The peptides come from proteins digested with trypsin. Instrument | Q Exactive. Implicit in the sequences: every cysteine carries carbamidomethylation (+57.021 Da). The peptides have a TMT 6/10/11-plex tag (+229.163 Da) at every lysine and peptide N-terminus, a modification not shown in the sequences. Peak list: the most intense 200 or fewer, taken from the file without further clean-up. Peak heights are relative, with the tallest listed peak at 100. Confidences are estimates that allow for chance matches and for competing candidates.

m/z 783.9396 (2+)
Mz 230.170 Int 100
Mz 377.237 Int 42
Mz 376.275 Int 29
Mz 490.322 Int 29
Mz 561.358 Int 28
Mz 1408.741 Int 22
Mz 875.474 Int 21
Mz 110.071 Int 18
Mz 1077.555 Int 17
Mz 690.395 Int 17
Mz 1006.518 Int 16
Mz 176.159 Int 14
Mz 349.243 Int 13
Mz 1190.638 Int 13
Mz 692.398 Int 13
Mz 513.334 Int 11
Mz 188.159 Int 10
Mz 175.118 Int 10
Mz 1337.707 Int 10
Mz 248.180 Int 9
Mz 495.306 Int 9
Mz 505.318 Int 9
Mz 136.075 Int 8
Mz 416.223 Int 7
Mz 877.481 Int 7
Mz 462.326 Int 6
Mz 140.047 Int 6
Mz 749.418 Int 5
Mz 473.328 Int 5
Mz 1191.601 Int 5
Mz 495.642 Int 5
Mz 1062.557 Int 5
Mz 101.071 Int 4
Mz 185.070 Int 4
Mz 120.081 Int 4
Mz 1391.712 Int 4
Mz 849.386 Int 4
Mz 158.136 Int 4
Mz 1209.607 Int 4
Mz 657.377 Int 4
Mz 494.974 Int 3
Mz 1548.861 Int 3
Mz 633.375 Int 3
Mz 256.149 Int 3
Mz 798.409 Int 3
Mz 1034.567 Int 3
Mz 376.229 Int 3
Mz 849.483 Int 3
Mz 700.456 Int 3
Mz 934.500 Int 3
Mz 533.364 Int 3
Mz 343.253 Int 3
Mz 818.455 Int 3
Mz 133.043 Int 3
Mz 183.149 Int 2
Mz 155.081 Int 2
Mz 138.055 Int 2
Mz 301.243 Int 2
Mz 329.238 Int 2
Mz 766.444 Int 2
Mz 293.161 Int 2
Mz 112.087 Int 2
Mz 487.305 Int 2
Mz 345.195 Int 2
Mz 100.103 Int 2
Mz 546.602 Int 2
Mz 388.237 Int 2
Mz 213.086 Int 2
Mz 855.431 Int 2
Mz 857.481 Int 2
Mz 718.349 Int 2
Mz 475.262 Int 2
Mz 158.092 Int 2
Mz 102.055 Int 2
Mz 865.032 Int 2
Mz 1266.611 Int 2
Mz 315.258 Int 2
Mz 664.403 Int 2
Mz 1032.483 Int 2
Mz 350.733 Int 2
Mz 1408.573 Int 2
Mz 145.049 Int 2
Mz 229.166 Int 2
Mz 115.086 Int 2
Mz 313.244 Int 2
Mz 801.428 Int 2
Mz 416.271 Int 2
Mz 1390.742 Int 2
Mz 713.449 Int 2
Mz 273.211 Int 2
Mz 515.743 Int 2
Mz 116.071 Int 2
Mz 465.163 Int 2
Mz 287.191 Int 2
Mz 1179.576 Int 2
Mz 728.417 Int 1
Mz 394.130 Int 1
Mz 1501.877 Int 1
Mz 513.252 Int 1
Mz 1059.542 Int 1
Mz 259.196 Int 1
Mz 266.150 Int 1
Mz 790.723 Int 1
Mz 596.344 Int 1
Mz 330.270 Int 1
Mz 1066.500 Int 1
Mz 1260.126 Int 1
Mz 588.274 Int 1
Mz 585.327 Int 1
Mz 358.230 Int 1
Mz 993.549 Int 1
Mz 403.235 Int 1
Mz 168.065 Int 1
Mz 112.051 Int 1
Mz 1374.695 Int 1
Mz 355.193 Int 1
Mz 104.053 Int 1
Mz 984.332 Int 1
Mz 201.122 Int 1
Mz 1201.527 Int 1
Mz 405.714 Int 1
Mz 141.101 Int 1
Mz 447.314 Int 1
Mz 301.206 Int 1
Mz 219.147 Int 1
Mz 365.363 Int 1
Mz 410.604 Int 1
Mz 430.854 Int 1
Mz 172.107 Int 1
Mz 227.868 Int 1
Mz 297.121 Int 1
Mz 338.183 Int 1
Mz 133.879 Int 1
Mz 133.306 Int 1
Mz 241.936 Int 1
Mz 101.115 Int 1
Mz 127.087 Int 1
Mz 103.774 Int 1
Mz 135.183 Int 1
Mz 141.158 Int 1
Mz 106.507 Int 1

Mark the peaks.
230.17 → intact tag
377.24 → b1
376.28 → y1
490.32 → b2
561.36 → b3
875.47 → y6
1077.56 → y8
690.40 → y4
1006.52 → y7
349.24 → a1
1190.64 → y9
692.40 → b4
505.32 → y2
877.48 → b6
462.33 → a2
749.42 → b5
1191.60 → b9
1062.56 → b8
101.07 → imm. Q
120.08 → imm. F
633.38 → y3
1034.57 → a8
849.48 → a6
934.50 → b7
533.36 → a3
818.46 → y5
487.31 → y2-H2O
102.06 → imm. E
664.40 → a4
801.43 → y5-NH3
1059.54 → y8-H2O
104.05 → imm. M

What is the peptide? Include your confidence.
FLAMGQGQEK, probability 0.99

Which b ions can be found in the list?
b1, b2, b3, b4, b5, b6, b7, b8 and b9.

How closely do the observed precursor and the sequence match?
The calculated value is m/z 783.9393, and the resulting error is +0.3 ppm.